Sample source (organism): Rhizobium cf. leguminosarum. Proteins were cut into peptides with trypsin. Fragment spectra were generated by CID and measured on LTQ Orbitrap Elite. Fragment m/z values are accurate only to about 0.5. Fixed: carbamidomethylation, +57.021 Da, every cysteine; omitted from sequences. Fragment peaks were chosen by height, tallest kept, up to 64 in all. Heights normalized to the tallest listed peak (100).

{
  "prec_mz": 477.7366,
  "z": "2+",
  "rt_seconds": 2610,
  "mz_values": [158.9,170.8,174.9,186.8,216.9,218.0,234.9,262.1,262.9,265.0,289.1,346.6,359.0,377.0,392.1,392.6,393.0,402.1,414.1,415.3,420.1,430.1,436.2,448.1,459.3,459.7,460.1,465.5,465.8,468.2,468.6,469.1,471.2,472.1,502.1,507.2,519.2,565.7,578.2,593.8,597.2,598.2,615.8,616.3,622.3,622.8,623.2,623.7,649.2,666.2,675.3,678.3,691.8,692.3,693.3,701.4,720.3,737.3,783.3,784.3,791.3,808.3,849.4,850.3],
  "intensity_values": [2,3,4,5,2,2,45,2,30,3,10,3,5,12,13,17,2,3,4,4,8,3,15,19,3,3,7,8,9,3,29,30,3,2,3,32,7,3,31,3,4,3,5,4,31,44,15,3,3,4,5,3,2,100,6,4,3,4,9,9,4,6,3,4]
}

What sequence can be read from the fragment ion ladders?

The precursor ion (m/z 477.7366, charge 2+) has a neutral mass of 953.459 Da.

y ions, from the C-terminus, starting at water plus a proton (19.018):
y2 218.0: +199.0 = tentatively A + K/Q, order unknown
y3 289.1: +71.1 = A
y4 436.2: +147.1 = F
y5 507.2: +71.0 = A
y6 578.2: +71.0 = A
y7 692.3: +114.1 = N
Subtracting the last y ion from MH+: 262.2 = tentatively D + F, or D + M(+15.99), or M + M, or V + Y, order unknown

b ladder from the N-terminus, baseline proton = 1.007:
b2 262.9: +261.9 = tentatively D + F, or D + M(+15.99), or M + M, or V + Y, order unknown
b3 377.0: +114.1 = N
b4 448.1: +71.1 = A
b5 519.2: +71.1 = A
b6 666.2: +147.0 = F
b7 737.3: +71.1 = A
b8 808.3: +71.0 = A
Step from the last b ion to MH+ less water: 128.2 = K/Q

Putting the steps together: [261.9]NAAFAA(K/Q). This is not a full sequence.

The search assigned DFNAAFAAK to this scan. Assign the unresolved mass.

Gap 261.9 -> DF (262.095)
The peptide's calculated mass is 953.461 Da.

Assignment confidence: 0.99
Labelled peaks:
ion	m/z
y2+	218.0
a2+	234.9
b2+	262.9
y3+	289.1
b3-H2O+	359.0
b3+	377.0
b4-H2O+	430.1
y4+	436.2
b4+	448.1
precursor-H2O++	469.1
b5-NH3+	502.1
y5+	507.2
b5+	519.2
y6+	578.2
b6-NH3+	649.2
b6+	666.2
y7-NH3+	675.3
y7+	692.3
y7+ M+1	693.3
b7-NH3+	720.3
b7+	737.3
b8-NH3+	791.3
b8+	808.3